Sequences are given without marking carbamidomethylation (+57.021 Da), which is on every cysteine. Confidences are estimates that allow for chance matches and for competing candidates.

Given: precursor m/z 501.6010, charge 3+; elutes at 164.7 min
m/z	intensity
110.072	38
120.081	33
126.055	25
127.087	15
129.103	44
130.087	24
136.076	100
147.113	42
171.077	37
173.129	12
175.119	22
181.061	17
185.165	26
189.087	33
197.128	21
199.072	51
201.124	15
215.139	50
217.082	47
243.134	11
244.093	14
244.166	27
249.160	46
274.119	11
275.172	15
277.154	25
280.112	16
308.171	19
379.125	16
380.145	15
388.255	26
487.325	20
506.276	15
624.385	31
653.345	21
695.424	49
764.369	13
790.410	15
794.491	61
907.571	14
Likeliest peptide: ESSEYIVAHVLGAK
Match confidence: high
Other possibilities: none in contention
PTMs: none; Precursor error: +2.3 ppm; Bond coverage: 9 of 13; Species: Homo sapiens; Precursor neutral mass: 1501.781 Da; Order taken from the database: E1-S2, S3-Y5, G12-A13
Fragment assignments: immonium Y = 136.076 | y8 = 794.491 | b2-H2O = 199.072 | y7 = 695.424 | b2 = 217.082 | int(YI-CO) = 249.160 | y1-H2O = 129.103 | y1 = 147.113 | immonium H = 110.072 | a2 = 189.087 | y6 = 624.385 | y5++ = 244.166 | y4 = 388.255 | int(YI) = 277.154 | y1-NH3 = 130.087 | y5 = 487.325 | int(VAH) = 308.171 | int(SEY) = 380.145 | y3 = 275.172 | y2-NH3 = 201.124 | y9 = 907.571

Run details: The sample is from Homo sapiens. Digestion enzyme: trypsin. Precursor fragmentation: HCD.